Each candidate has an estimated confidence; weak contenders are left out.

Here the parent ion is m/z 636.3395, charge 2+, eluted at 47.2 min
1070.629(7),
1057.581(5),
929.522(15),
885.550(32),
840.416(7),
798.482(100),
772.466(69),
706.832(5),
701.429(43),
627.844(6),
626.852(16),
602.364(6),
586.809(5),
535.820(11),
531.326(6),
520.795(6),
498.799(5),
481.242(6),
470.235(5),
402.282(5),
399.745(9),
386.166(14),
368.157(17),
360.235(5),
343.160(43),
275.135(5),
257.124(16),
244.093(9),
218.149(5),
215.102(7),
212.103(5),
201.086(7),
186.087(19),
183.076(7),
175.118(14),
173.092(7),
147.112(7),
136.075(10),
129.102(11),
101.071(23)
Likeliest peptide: VDQMPVLEGKR
Match probability: 99%
Lower-ranked matches: none close
Modifications: none | Theoretical neutral mass: 1270.6704 Da | Precursor mass error: -4.6 ppm | Order not fixed by the main ion series: L7-E8, G9-K10
Fragment assignments: {"immonium Q": 101.071, "y1": 175.118, "b2": 215.102, "int(DQ)": 244.093, "b3": 343.160, "y3": 360.235, "y7²⁺": 399.745, "y10²⁺": 586.809, "y5": 602.364, "y6": 701.429, "y7": 798.482, "y8": 929.522, "y9": 1057.581}

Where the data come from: Enzyme used for proteolysis: trypsin. These are HCD spectra acquired on Orbitrap Exploris 480.